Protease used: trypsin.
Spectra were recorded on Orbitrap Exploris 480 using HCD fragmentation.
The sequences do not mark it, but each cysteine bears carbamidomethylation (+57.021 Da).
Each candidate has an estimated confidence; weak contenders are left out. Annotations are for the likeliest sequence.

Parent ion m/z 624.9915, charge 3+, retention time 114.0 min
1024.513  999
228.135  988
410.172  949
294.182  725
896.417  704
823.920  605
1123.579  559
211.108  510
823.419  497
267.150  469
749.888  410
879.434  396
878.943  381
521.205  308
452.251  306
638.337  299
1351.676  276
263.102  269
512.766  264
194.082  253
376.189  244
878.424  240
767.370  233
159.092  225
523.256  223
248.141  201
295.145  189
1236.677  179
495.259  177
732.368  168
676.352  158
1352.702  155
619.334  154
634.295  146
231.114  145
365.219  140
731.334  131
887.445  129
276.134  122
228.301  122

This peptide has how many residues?
Residue count: 15.

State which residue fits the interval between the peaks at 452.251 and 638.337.
The match is tryptophan (W): gap 186.086, residue mass 186.079.

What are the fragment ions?
ion	m/z
imm W	159.092
b2-NH3+	211.108
b2+	228.135
QF-CO internal	248.141
FD internal	263.102
FF-CO internal	267.150
QF internal	276.134
y2+	294.182
FF internal	295.145
y3+	365.219
FDL internal	376.189
FFD internal	410.172
y4+	452.251
y8++	512.766
FFDL internal	523.256
y5+	638.337
y11++	676.352
b6-H2O+	732.368
y12++	749.888
y6+	767.370
y13++	823.419
y13++ 13C	823.920
y14-NH3++	878.943
y14++	887.445
y7+	896.417
y8+	1024.513
y9+	1123.579
y10+	1236.677
y11+	1351.676

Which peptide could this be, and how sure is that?
1) VQFFDLVKEEWSAFK (0.99)

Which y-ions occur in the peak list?
y2, y3, y4, y5, y6, y7, y8, y9, y10, y11, y12, y13 and y14.

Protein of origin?
Cysteine proteinase (cysteine proteinase: BCP, Q26425), residues 17 to 31; number of other genes with the same peptide: 1.